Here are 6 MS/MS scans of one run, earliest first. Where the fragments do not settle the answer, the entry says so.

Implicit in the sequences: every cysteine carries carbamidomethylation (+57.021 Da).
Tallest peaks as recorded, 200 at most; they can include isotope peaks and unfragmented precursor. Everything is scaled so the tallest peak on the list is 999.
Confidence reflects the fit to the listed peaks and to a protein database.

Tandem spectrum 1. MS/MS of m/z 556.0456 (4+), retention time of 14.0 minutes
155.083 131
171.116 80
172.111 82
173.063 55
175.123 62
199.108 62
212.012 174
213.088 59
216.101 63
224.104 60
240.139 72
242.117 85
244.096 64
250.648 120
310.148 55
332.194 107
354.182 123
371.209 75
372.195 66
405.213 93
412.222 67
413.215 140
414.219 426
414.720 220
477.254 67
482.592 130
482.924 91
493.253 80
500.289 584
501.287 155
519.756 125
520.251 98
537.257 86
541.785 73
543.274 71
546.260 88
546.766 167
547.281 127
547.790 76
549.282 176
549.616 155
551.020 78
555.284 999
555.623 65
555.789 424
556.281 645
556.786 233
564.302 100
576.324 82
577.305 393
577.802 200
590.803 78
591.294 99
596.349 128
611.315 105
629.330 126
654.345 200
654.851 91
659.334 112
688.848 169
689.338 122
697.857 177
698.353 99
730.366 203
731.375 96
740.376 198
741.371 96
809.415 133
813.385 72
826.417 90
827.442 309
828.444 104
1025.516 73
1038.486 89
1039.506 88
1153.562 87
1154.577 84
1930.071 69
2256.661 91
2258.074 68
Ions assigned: 332.194 -> y3 +GQK | 500.289 -> y5 +PA | 250.648 -> y5^2+ | 629.330 -> y6 +E | 730.366 -> y7 +T | 827.442 -> y8 +P | 414.219 -> y8^2+ | 813.385 -> y17^2+ | 371.209 -> b3 +KNQ | 596.349 -> b5 +KP | 541.785 -> b10^2+ | 577.305 -> b11^2+ +A | 654.345 -> b13^2+ +PG | 697.857 -> b14^2+ +S | 611.315 -> y6-18 | 809.415 -> y8-18 | 405.213 -> y8-18^2+ | 1038.486 -> y21-17^2+ | 354.182 -> b3-17 | 688.848 -> b14-18^2+ | 689.338 -> b14-17^2+ | 155.083 -> internal-PG | 171.116 -> internal-PT-28 | 199.108 -> internal-PT | 216.101 -> internal-SQ | 224.104 -> internal-PGS-18 | 242.117 -> internal-PGS | 244.096 -> internal-N[+0.9840]GA | 412.222 -> internal-PSQV | 414.720 -> y8^2+ isotope | 501.287 -> y5 isotope | 577.802 -> b11^2+ isotope | 654.851 -> b13^2+ isotope | 698.353 -> b14^2+ isotope | 731.375 -> y7 isotope | 828.444 -> y8 isotope
What it could be:
  KNQKPSQVN[+0.9840]GAPGSPTEPAGQK (75%)
  KN[+0.9840]QKPSQVNGAPGSPTEPAGQK (10%)
  something else (15%)
These differ only in where the modification sits.
Precursor neutral mass: 2220.153 Da

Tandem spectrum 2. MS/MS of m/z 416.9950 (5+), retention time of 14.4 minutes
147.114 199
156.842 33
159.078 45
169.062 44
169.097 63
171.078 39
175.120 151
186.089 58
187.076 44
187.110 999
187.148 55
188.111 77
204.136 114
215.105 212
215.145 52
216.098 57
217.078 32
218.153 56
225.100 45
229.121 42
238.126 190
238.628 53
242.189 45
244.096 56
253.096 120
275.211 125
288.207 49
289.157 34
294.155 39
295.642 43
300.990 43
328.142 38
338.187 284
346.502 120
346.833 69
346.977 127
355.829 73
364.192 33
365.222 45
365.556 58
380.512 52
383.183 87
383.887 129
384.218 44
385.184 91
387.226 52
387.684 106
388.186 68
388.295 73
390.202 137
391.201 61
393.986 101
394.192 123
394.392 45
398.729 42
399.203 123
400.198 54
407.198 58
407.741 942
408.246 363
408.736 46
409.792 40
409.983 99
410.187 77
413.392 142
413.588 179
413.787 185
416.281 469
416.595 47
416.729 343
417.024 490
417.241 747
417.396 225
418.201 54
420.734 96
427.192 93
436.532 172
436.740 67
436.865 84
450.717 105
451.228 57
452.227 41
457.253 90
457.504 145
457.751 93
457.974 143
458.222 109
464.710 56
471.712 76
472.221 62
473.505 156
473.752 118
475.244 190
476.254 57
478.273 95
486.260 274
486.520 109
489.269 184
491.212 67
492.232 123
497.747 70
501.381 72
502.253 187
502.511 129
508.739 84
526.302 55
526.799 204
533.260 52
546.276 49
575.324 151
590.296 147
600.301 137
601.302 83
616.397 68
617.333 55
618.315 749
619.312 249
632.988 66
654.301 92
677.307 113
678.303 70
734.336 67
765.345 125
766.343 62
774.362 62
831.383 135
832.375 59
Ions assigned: 175.120 -> y1 +R | 338.187 -> y2 +Y | 475.244 -> y3 +H | 238.126 -> y3^2+ | 295.642 -> y4^2+ +D | 677.307 -> y5 +S | 774.362 -> y6 +P | 387.684 -> y6^2+ | 831.383 -> y7 +G | 508.739 -> y9^2+ +GQ | 385.184 -> y10^3+ +H | 393.986 -> y17^5+ | 253.096 -> b2 +DH | 765.345 -> b7 | 383.183 -> b7^2+ | 464.710 -> b8^2+ +Y | 355.829 -> b9^3+ +H | 654.301 -> b12^2+ +GQG | 436.532 -> b12^3+ | 458.222 -> y3-17 | 471.712 -> y8-17^2+ | 225.100 -> a2 | 413.392 -> p-18^5+ | 413.588 -> p-17^5+ | 238.628 -> y3^2+ isotope | 388.186 -> y6^2+ isotope | 413.787 -> p-17^5+ isotope | 436.865 -> b12^3+ isotope | 766.343 -> b7 isotope
What it could be:
  DHRPAMGYHGQGPSDHYR (99%)
Formula: C88H125N31O27S | Precursor neutral mass: 2079.939 Da | Specificity: one end was not made by the enzyme | Order not shown by the fragments: R3-G7, G10-Q11

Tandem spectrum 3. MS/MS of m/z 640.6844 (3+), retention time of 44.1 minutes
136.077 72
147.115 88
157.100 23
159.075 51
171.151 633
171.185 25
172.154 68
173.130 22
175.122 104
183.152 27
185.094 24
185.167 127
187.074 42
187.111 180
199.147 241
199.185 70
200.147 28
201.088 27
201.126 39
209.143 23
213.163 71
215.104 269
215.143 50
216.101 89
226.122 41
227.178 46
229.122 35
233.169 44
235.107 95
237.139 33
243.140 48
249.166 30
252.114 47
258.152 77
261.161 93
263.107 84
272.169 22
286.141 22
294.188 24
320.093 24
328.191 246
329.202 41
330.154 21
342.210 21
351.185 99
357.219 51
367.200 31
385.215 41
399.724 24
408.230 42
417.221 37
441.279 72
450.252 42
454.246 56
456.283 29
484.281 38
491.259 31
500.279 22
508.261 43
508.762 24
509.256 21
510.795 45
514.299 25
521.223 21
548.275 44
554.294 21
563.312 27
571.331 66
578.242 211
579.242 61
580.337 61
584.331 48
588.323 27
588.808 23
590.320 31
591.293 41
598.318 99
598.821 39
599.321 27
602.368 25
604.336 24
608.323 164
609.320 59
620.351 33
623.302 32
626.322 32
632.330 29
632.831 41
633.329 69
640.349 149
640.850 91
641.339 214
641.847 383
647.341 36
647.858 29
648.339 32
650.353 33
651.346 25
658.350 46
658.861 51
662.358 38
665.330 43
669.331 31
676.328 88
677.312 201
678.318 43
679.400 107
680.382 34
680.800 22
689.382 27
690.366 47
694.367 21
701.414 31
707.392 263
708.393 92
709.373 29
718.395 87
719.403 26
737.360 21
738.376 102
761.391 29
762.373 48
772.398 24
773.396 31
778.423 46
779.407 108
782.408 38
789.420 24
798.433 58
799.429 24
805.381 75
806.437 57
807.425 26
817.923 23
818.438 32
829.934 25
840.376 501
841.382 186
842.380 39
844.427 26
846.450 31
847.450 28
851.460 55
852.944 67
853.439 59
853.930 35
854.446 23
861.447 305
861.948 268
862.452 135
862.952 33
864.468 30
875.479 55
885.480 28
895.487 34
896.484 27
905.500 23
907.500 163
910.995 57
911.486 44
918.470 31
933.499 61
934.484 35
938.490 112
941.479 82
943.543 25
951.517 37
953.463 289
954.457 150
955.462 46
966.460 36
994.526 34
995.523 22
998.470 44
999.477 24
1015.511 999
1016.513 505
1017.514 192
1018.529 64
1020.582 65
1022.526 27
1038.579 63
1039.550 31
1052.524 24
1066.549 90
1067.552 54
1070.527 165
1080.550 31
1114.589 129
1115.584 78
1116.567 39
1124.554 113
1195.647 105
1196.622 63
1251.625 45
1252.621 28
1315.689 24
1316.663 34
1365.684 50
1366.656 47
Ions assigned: 175.122 -> y1 +R | 417.221 -> y3 +QN | 548.275 -> y4 +M | 676.328 -> y5 +Q | 805.381 -> y6 +E | 918.470 -> y7 +L | 1015.511 -> y8 +P | 508.261 -> y8^2+ | 1114.589 -> y9 +V | 1251.625 -> y10 +H | 626.322 -> y10^2+ | 1365.684 -> y11 +N | 789.420 -> y13^2+ +LV | 817.923 -> y14^2+ +G | 861.447 -> y15^2+ +S | 910.995 -> y16^2+ +V | 199.147 -> b2 +VV | 456.283 -> b5 +SGL | 330.154 -> y5-17^2+ | 998.470 -> y8-17 | 852.944 -> y15-17^2+ | 807.425 -> b15-18^2+ | 864.468 -> b16-18^2+ | 171.151 -> a2 | 357.219 -> internal-VSGL | 450.252 -> internal-VNHV | 172.154 -> a2 isotope | 508.762 -> y8^2+ isotope | 853.439 -> y15-17^2+ isotope | 861.948 -> y15^2+ isotope | 862.452 -> y15^2+ 2nd isotope | 862.952 -> y15^2+ 3rd isotope | 999.477 -> y8-17 isotope | 1016.513 -> y8 isotope | 1017.514 -> y8 2nd isotope | 1115.584 -> y9 isotope | 1252.621 -> y10 isotope
What it could be:
  VVSGLVNHVPLEQMQNR (99%)
Formula: C82H138N26O25S | Precursor neutral mass: 1919.031 Da | Specificity: one end was not made by the enzyme | Order not shown by the fragments: Q15-N16

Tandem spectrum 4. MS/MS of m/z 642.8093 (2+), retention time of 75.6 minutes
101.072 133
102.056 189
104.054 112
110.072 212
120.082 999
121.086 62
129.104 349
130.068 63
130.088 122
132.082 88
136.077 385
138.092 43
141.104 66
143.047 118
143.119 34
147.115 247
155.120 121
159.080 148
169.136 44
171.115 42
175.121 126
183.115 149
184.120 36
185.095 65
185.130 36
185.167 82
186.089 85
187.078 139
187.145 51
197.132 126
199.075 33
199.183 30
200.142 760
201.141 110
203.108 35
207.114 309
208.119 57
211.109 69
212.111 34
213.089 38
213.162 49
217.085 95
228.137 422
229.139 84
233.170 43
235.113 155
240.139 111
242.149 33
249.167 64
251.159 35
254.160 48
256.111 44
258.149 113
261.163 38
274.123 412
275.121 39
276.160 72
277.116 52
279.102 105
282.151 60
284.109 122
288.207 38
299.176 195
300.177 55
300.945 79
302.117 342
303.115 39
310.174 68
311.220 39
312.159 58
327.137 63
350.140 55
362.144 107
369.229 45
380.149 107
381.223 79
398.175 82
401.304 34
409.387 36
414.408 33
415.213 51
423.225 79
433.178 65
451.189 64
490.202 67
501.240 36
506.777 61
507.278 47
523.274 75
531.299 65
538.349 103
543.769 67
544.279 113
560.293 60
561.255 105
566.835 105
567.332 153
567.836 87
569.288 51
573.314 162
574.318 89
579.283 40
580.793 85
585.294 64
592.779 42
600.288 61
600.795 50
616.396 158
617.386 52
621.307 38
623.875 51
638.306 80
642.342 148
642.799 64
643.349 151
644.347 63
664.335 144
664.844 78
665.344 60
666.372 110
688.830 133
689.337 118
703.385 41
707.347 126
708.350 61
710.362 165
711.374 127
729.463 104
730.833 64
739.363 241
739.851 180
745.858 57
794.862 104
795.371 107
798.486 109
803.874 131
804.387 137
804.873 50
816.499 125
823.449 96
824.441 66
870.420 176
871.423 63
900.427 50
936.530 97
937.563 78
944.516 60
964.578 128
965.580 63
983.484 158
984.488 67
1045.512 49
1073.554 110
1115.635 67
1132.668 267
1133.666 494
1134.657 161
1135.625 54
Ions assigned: 147.115 -> y1 +K | 310.174 -> y2 +Y | 381.223 -> y3 +A | 544.279 -> y4 +Y | 707.347 -> y5 +Y | 870.420 -> y6 +Y | 983.484 -> y7 +L | 585.294 -> y8^2+ +W | 302.117 -> b2 +DW | 129.104 -> y1-18 | 130.088 -> y1-17 | 284.109 -> b2-18 | 274.123 -> a2 | 136.077 -> Y immonium | 708.350 -> y5 isotope | 871.423 -> y6 isotope | 984.488 -> y7 isotope
What it could be:
  DWLYYYAYK (95%)
Formula: C66H81N11O16 | Precursor neutral mass: 1283.604 Da | Specificity: one end was not made by the enzyme | Order not shown by the fragments: none

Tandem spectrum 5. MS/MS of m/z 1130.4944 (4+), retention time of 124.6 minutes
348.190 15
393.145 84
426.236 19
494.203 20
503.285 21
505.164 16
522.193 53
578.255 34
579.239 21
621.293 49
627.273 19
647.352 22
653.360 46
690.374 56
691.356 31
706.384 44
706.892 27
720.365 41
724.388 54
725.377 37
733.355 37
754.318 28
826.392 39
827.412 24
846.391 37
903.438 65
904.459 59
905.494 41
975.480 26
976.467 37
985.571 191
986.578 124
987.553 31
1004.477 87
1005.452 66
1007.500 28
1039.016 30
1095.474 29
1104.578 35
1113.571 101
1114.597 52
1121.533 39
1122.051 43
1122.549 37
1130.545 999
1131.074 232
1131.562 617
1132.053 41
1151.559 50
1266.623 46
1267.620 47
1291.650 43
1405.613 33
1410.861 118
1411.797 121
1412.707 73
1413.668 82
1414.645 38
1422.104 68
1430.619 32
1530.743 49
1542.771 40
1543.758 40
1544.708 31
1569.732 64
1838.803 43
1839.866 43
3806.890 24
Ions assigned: 503.285 -> y4 | 903.438 -> y8 | 1004.477 -> y9 +T | 1151.559 -> y10 +F | 1413.668 -> y12 +FD | 1839.866 -> y16 | 1422.104 -> y24^2+ | 1430.619 -> y36^3+ | 393.145 -> b3 +NDY | 522.193 -> b4 +E | 505.164 -> b4-17
What it could be:
  NDYEMTFNNETSVMPCEDDHHLPTVQ[+0.9840]FDFTGIDDLENK (40%)
  NDYEMTFN[+0.9840]NETSVMPCEDDHHLPTVQFDFTGIDDLENK (20%)
  NDYEMTFNN[+0.9840]ETSVMPCEDDHHLPTVQFDFTGIDDLENK (20%)
  something else (20%)
These differ only in where the modification sits.
Precursor neutral mass: 4517.948 Da

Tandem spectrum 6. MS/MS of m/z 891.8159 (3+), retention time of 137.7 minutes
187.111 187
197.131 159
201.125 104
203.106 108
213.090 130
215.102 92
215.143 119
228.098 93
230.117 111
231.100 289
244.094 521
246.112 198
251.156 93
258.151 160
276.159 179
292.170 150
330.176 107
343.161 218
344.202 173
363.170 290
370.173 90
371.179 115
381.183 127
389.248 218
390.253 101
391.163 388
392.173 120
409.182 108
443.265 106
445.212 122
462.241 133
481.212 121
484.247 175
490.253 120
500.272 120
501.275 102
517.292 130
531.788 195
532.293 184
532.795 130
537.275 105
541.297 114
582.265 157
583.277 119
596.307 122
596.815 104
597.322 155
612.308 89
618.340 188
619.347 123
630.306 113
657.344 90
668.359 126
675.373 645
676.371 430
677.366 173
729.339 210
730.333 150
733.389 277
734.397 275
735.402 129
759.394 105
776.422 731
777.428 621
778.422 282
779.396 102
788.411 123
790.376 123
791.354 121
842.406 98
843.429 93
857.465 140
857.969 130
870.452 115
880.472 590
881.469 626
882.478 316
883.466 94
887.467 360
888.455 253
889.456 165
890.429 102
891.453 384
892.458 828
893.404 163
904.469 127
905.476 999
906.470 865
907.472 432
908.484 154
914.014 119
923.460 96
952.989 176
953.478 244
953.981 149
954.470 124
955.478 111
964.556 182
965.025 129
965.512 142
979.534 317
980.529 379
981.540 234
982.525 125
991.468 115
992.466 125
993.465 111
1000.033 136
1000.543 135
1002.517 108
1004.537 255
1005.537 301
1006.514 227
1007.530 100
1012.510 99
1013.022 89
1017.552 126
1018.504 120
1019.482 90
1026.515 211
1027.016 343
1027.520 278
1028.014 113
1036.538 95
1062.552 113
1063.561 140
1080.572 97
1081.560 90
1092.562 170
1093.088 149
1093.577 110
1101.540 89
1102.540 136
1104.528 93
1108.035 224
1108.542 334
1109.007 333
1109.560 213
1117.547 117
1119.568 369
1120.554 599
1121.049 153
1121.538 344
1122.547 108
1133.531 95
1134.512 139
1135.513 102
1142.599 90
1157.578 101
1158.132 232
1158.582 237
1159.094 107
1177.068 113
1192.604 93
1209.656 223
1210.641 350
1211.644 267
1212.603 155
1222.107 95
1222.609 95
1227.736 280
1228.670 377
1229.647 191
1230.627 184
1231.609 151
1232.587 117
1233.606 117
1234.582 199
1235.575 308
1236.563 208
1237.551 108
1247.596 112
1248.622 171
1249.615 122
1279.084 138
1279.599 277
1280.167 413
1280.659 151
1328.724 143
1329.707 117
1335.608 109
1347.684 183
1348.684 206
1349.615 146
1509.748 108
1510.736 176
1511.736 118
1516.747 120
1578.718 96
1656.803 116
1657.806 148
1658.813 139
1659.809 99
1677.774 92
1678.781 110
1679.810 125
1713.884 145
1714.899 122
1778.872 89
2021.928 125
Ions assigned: 484.247 -> y4 | 597.322 -> y5 +L | 668.359 -> y6 +A | 1713.884 -> y16 | 857.465 -> y16^2+ | 914.014 -> y17^2+ +L | 1000.033 -> y19^2+ +AT | 244.094 -> b3 +N[+0.9840]GA | 391.163 -> b4 +F | 1656.803 -> b17 | 905.476 -> y17-17^2+ | 888.455 -> b18-18^2+ | 857.969 -> y16^2+ isotope | 1000.543 -> y19^2+ isotope | 1657.806 -> b17 isotope | 1658.813 -> b17 2nd isotope | 1659.809 -> b17 3rd isotope | 1714.899 -> y16 isotope
What it could be:
  N[+0.9840]GAFVNAATLGAQETPLHLVALYSSK (40%)
  something else (60%)
Precursor neutral mass: 2672.426 Da

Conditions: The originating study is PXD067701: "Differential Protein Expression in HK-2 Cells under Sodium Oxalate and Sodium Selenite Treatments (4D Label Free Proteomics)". Derived from Homo sapiens. Sample details: strain: HK-2; material: cells. For digestion, trypsin was used. Which instrument and fragmentation? Q Exactive and HCD.